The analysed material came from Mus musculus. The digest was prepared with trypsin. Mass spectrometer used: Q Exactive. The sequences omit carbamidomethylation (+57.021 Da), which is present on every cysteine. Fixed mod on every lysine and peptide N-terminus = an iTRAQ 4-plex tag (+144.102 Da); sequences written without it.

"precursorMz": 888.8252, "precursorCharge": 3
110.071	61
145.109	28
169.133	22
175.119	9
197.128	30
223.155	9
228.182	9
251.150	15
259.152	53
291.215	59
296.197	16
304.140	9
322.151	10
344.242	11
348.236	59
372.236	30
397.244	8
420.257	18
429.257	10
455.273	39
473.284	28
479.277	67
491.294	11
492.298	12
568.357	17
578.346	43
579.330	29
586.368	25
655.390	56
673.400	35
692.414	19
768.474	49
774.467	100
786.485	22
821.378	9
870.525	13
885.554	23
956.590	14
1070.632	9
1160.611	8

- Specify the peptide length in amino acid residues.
  It contains 23 residues.

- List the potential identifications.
  NITLSLVANPSHLEAADPVVMGK
Reliability: near certain

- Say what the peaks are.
  y(6)	774.467
y(3)	479.277
immonium H	110.071
y(2)	348.236
y(1)	291.215
b(5)-H2O	655.390
b(1)	259.152
b(6)-H2O	768.474
y(4)	578.346
b(3)-H2O	455.273
b(5)	673.400
b(2)	372.236
int PV	197.128
b(3)	473.284
whole tag	145.109
b(4)	586.368
b(7)	885.554
int PV-CO	169.133
b(6)	786.485
b(4)-H2O	568.357
int PVV	296.197
int HL	251.150
b(8)	956.590
a(2)	344.242
int PSH	322.151
int HL-CO	223.155
int PSH-H2O	304.140
b(9)	1070.632
y(10)	1160.611